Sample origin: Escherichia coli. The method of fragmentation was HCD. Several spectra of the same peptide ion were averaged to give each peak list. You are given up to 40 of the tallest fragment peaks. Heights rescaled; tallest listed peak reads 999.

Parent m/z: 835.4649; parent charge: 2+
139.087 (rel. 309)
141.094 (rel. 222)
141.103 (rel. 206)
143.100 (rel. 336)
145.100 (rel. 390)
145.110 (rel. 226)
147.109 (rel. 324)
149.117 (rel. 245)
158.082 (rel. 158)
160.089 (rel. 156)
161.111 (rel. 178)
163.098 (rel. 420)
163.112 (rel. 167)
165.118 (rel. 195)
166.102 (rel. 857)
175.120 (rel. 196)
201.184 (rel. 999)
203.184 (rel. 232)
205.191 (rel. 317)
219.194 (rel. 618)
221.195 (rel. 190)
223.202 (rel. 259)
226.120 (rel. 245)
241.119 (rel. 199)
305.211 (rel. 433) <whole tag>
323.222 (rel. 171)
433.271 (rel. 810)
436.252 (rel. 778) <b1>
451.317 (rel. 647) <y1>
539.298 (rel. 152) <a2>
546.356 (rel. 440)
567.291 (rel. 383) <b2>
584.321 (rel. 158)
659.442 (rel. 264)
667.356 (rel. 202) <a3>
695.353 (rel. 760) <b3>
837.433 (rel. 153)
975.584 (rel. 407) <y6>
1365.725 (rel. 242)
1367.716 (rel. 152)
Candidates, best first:
* [iTRAQ8plex]-MMQPQLADK[iTRAQ8plex] [0.99]
Mods: an iTRAQ 8-plex tag on the N-terminus and an iTRAQ 8-plex tag on K9
Backbone bonds with an ion: 4 of 8
Organism: Escherichia coli